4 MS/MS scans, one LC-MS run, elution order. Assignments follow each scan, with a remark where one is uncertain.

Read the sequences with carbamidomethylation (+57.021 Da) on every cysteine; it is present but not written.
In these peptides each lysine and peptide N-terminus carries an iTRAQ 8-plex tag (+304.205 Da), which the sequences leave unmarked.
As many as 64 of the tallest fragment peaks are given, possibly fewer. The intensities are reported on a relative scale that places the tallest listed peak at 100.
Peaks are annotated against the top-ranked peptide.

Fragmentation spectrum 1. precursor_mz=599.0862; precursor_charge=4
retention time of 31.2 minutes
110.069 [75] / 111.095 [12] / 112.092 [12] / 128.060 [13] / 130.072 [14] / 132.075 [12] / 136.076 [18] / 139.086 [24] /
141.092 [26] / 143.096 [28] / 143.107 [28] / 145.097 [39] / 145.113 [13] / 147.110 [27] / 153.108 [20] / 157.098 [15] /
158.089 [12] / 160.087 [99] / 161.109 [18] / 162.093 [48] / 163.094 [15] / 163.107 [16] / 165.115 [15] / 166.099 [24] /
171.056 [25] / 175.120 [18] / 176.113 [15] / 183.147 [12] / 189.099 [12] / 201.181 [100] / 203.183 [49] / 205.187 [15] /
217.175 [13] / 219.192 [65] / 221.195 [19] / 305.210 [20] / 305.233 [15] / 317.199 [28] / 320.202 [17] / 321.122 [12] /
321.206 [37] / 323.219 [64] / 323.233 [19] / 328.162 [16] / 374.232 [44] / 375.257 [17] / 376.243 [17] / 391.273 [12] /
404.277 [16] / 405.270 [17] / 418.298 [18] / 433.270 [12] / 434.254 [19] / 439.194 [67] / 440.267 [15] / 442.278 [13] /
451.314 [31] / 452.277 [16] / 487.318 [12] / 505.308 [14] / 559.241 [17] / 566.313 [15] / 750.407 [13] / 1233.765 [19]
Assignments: -
First choice: not identified

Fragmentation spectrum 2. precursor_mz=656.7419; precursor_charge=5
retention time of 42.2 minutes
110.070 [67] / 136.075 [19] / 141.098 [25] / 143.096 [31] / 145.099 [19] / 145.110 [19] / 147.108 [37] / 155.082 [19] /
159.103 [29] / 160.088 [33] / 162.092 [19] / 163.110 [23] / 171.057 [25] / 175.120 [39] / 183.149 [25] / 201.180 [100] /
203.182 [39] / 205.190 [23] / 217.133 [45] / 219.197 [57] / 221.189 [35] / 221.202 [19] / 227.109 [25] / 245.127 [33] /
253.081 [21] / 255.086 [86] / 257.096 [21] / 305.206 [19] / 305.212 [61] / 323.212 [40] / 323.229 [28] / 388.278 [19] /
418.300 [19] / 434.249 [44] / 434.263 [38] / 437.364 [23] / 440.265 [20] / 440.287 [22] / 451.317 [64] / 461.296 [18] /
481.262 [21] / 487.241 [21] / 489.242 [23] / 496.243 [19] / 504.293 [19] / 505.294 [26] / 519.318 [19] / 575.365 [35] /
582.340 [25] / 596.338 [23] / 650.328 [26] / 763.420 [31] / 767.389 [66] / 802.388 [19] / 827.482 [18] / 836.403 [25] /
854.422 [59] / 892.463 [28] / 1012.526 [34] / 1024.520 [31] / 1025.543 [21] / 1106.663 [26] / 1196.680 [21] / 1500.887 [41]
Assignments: -
First choice: unknown

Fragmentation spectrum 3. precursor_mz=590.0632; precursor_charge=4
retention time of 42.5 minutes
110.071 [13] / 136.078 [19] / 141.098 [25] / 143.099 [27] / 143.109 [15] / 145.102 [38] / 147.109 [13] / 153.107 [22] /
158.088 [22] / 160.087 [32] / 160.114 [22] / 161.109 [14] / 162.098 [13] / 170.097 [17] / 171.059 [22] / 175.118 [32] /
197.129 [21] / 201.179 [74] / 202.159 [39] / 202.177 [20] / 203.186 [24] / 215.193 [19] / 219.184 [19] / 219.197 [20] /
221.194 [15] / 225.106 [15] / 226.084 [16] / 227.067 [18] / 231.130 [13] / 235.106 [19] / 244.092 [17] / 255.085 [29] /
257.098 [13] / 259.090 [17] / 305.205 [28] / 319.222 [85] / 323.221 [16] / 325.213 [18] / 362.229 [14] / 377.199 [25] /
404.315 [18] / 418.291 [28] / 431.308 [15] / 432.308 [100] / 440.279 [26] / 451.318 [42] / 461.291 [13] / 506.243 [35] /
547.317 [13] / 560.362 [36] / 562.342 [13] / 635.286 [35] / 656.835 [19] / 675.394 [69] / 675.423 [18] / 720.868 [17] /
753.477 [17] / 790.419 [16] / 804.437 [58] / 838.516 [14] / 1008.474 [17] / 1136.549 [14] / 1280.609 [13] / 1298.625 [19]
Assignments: 451.318 [y1] | 562.342 [y7 2+] | 418.291 [b1] | 675.394 [b3] | 804.437 [b4] | 136.078 [immonium Y]
First choice: IQEEEWDEYVIPAK (outside chance)

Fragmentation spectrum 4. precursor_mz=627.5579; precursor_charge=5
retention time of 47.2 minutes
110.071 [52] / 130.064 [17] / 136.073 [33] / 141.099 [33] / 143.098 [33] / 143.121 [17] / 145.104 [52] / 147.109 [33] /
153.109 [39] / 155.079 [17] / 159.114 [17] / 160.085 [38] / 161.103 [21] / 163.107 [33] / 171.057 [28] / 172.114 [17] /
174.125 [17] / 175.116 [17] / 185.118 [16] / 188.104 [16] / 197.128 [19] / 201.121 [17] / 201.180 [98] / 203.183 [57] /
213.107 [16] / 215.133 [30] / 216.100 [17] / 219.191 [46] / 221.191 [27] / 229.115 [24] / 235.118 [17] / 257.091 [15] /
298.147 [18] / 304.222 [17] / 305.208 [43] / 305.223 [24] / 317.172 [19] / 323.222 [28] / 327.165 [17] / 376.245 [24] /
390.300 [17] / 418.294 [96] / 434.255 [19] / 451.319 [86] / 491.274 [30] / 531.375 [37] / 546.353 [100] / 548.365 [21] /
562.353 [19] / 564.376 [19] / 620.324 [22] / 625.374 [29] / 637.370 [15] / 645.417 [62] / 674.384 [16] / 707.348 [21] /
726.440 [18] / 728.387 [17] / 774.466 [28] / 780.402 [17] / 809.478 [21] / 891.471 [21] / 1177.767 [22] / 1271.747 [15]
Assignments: 451.319 [y1] | 625.374 [y3] | 418.294 [b1] | 546.353 [b2] | 645.417 [b3] | 774.466 [b4] | 390.300 [a1] | 305.208 [intact tag]
First choice: LQVELDSVTGLLSQSDSKSSK (favoured)

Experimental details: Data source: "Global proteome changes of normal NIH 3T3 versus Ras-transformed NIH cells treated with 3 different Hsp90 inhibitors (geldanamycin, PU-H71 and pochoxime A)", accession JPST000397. The analysed material came from Mus musculus. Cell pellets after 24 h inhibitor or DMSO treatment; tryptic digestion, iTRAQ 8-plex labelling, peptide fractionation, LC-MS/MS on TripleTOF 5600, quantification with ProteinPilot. Protease: trypsin. Data were collected on TripleTOF 5600.